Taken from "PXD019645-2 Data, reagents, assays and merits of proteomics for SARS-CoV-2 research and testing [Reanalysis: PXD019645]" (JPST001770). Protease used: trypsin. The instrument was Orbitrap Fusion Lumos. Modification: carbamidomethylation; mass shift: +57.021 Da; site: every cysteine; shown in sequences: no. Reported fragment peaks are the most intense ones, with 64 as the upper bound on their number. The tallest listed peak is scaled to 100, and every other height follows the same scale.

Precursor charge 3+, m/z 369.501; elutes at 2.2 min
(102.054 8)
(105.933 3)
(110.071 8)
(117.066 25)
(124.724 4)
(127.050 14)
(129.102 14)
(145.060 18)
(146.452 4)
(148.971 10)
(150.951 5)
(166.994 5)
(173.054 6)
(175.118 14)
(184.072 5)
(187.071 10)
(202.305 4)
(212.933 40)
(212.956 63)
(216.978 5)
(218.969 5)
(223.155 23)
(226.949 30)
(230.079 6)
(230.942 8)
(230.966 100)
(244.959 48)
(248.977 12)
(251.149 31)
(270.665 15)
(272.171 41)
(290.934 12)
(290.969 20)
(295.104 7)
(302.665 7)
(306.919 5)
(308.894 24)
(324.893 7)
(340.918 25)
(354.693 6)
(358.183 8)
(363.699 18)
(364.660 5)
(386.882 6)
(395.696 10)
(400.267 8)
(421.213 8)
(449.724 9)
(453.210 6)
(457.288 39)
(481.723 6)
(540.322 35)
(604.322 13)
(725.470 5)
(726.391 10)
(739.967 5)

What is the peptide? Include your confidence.
GSGDGEM[Oxidation]GKPR
Reliability: 0.99
Other possibilities: none found

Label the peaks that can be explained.
102.054: immonium E
117.066: a2
127.050: b2-H2O
145.060: b2
175.118: y1
184.072: b3-H2O
230.079: int. GDG
270.665: y5-CH4SO^2
272.171: y2
302.665: y5^2
358.183: y6-H2O^2
363.699: y7-CH4SO^2
395.696: y7^2
400.267: y3
421.213: y8-CH4SO^2
449.724: y9-CH4SO^2
453.210: y8^2
457.288: y4
481.723: y9^2
540.322: y5-CH4SO
604.322: y5
726.391: y7-CH4SO

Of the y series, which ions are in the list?
y1, y2, y3, y4, y5, y7, y8 and y9.

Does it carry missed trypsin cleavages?
Zero.

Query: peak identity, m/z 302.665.
Identity of m/z 302.665: y5^2 - the last 5 residues (MGKPR), charge 2+.

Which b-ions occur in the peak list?
b2.